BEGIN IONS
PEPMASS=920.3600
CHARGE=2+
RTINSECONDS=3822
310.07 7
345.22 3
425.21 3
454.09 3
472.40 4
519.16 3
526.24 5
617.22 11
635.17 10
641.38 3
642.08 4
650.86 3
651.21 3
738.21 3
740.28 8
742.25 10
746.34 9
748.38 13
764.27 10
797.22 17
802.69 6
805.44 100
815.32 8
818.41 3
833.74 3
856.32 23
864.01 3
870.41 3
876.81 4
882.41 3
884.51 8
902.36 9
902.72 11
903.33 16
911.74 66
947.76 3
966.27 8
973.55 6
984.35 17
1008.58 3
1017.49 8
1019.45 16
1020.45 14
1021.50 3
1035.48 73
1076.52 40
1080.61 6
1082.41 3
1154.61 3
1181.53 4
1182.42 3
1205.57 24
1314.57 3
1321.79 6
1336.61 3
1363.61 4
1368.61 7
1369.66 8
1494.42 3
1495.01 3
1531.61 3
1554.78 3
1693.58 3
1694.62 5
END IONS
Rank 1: EDVQYEGYNTDTDYK
How sure: 99%
PTMs: none | Calculated mass: 1838.7483 Da | Mass error: -23.3 ppm | Bonds covered: 11 of 14 | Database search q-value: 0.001 | Protein: KorA: 2-oxoglutarate synthase, alpha subunit (2-ketoglutarate oxidoreductase alpha chain) (korA, K0N453) | Position in protein: 238-252 | Precursor neutral mass: 1838.705 Da
Peak labels:
310.07 y2
425.21 y3
526.24 y4
641.38 y5
742.25 y6
856.32 y7
1019.45 y8
1076.52 y9
1205.57 y10
1368.61 y11
635.17 b5
764.27 b6
984.35 b8
1314.57 b11
1693.58 b14
454.09 b4-H2O
617.22 b5-H2O
746.34 b6-H2O
966.27 b8-H2O
1181.53 b10-H2O
740.28 y12-H2O^2 or y12-NH3^2
911.74 precursor-H2O^2

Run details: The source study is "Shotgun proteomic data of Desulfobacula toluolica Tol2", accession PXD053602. Material from Desulfobacula toluolica Tol2 was analysed. Experimental condition: strain: Tol2; material: cells. The sample was digested using trypsin. Mass spectrometer: Bruker Daltonics amaZon series. MS2 resolution: low (0.5 m/z tolerance).